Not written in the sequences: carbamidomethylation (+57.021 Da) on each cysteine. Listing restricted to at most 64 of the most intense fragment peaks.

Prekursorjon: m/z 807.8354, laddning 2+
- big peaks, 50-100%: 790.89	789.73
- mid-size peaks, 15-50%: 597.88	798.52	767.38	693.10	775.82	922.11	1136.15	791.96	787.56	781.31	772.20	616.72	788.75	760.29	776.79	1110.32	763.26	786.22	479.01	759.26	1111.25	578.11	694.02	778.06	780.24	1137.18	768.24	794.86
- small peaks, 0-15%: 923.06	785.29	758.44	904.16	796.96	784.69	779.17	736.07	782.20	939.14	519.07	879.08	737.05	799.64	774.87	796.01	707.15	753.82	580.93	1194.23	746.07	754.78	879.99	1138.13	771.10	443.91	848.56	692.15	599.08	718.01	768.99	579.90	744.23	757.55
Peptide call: EPYSTSASVDVDCNA
Posterior probability: 0.35
Precursor neutral mass: 1613.656 Da
Identified fragments: 479.01 [y4], 693.10 [y6], 879.08 [y8], 578.11 [y5 or b5], 798.52 [precursor-H2O 2+], 694.02 [y6 M+1]

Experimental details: Proteins were proteolysed with trypsin. Fragmentation = CID. Fragment tolerance: 0.5 m/z.